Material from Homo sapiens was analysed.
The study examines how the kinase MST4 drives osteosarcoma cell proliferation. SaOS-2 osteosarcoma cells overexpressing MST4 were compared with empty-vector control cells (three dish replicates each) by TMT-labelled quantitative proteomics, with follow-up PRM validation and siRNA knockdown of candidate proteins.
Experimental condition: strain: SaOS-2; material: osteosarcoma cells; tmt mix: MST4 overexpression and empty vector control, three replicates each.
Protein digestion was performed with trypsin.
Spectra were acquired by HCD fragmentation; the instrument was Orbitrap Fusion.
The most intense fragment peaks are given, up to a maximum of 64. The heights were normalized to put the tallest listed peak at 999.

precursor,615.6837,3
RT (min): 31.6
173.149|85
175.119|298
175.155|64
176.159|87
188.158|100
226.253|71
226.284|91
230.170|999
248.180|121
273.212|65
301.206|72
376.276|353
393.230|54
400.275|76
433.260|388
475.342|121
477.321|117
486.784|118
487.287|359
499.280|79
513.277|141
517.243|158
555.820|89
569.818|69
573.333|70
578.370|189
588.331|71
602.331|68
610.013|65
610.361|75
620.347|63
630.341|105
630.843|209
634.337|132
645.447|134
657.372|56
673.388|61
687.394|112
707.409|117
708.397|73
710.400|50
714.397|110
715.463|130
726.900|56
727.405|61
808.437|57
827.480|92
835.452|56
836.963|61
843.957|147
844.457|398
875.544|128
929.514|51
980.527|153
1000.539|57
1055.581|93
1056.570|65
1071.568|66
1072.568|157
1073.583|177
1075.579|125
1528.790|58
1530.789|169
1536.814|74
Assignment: [+229.1629]-YK[+229.1629]DC[+57.0215]LETTK[+229.1629] 99%
Molecular formula: C73[13C]12H140N15[15N]3O24S
Monoisotopic mass: 1844.0322 Da
Error: -1.6 ppm
Explained intensity: 35%
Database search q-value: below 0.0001
From protein: Probable helicase senataxin (SETX, Q7Z333)
Location: 1551-1559
Order not shown by the fragments: K2-D3
Identified fragments:
230.170,cleaved tag
376.276,y(1)
393.230,b(1)
433.260,b(3)++
477.321,y(2)
513.277,b(4)++
569.818,b(5)++
578.370,y(3)
610.013,precursor-NH3+++
634.337,b(6)++
707.409,y(4)
726.900,y(8)++
727.405,y(8)++ M+1
980.527,y(6)